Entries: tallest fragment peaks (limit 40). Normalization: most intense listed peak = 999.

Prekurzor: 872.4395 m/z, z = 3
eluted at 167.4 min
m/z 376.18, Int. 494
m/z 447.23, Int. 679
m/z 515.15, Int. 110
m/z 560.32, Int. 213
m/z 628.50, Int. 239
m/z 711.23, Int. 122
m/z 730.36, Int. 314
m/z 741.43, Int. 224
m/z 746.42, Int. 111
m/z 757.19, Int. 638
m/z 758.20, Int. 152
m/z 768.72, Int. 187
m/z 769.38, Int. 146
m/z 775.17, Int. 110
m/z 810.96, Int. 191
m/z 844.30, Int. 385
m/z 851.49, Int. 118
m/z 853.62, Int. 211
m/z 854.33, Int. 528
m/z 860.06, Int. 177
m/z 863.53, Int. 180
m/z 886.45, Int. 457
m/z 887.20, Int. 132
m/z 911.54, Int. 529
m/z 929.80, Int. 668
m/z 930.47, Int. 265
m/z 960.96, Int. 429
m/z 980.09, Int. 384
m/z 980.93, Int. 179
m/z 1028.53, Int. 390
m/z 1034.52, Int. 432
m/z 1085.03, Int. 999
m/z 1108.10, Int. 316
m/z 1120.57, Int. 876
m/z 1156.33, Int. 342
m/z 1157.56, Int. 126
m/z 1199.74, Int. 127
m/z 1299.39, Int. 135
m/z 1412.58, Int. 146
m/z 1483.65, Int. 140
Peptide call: NEVEEGVSPSQPSMDGILDAIAK[TMT6plex] - 90%
Chemical formula: C108[13C]4H184N27[15N]O41S
Mass error: -1.2 ppm
Explained intensity: 54%
Bonds covered: 7 of 22
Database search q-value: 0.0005
Protein match: Exocyst complex component 3 (EXOC3, O60645)
Protein positions: 514-536
Protein's organism: Homo sapiens
Order not fixed by the main ion series: N1-V7, P9-Q11, P12-L18, D19-A20
Peak identities:
mz,ion
376.18,y1
447.23,y2
515.15,y8^2 or b10^2
560.32,y3
730.36,y12^2
746.42,y5
757.19,b7
758.20,b7 13C
844.30,b8
886.45,y15^2
929.80,y16^2
1028.53,b20^2
1085.03,b21^2
1120.57,b22^2
1156.33,b11

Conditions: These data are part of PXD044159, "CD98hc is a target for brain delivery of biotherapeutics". Sample organism: Homo sapiens. The enzyme used for digestion was trypsin. The fragmentation method was CID, and the measurements were made on Orbitrap Fusion. The fragment scans are low resolution (about ±0.5 m/z).